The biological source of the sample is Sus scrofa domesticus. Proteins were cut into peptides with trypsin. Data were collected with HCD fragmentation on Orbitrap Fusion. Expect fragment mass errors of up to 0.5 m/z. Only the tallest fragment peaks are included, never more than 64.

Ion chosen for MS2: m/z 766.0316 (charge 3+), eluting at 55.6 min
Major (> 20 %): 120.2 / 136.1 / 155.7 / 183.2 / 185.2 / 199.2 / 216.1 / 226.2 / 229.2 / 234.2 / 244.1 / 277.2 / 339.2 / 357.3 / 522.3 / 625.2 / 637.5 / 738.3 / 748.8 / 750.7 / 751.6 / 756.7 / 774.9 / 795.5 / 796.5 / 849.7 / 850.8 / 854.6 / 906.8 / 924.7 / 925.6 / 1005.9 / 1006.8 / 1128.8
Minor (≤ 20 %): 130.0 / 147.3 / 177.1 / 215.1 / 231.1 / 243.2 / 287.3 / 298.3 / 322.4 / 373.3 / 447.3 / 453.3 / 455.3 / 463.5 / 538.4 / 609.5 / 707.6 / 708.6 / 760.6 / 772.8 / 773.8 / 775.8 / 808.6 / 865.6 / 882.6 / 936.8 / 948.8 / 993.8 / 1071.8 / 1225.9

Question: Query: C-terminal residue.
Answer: Lysine [K].

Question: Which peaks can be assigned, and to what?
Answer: {"147.3": "y1", "234.2": "y2", "522.3": "y5", "738.3": "y7", "795.5": "y8", "924.7": "y9", "1071.8": "y10", "1128.8": "y11", "229.2": "b2", "538.4": "b5", "750.7": "b7", "849.7": "b8", "948.8": "b9", "1005.9": "b10", "1225.9": "b12", "609.5": "a6", "637.5": "y6 or b6", "120.2": "immonium F", "136.1": "immonium Y", "796.5": "y8 13C", "850.8": "b8 13C", "925.6": "y9 13C", "1006.8": "b10 13C"}

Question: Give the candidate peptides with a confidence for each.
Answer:
  DLDHGVLVVGYGFEGTDSNSSK (confident)

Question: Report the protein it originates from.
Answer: Procathepsin L (CTSL, Q28944), residues 274 to 295 (shared; other genes: 3).

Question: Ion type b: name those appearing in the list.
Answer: b2, b5, b7, b8, b9, b10 and b12.

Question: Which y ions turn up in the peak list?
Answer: y1, y2, y5, y7, y8, y9, y10 and y11.

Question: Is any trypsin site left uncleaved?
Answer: There are none.